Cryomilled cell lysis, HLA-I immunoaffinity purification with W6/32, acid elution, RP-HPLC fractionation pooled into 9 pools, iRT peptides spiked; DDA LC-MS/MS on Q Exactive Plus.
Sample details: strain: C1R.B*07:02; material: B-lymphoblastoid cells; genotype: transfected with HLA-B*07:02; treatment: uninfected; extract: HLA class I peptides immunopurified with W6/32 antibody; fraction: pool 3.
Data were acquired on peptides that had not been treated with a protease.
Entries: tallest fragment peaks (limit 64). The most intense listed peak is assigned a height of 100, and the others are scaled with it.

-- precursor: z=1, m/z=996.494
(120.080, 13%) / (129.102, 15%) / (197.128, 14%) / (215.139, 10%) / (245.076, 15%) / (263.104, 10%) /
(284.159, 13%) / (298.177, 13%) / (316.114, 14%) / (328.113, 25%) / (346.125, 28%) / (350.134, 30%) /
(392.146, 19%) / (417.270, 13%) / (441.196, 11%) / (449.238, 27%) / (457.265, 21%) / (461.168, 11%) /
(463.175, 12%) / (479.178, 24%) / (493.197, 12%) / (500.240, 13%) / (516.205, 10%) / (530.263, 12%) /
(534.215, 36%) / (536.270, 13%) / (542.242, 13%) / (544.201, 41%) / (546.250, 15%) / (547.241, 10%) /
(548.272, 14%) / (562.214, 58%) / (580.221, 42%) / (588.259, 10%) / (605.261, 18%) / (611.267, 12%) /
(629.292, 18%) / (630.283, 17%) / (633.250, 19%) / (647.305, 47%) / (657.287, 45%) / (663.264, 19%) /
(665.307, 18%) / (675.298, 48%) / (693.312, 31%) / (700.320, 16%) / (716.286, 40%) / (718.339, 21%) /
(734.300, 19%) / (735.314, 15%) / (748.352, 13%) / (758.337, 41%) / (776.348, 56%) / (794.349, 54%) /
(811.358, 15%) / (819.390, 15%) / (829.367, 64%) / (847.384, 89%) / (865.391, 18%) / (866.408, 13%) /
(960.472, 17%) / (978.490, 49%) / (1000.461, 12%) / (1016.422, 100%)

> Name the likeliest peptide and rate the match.
SFDETLTAL
Chance of being right: 0.99

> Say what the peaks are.
120.08 is imm(F) | 328.11 is internal DET-H2O | 346.13 is internal DET | 350.13 is b3 | 392.15 is internal FDE | 417.27 is y4 | 461.17 is b4-H2O | 479.18 is b4 | 562.21 is b5-H2O | 580.22 is b5 | 675.30 is b6-H2O | 693.31 is b6 | 776.35 is b7-H2O | 794.35 is b7 | 847.38 is b8-H2O | 865.39 is b8 | 978.49 is parent-H2O

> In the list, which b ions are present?
b3, b4, b5, b6, b7 and b8.

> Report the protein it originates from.
Centromere-associated protein E (CENPE, Q02224), residues 312 to 320.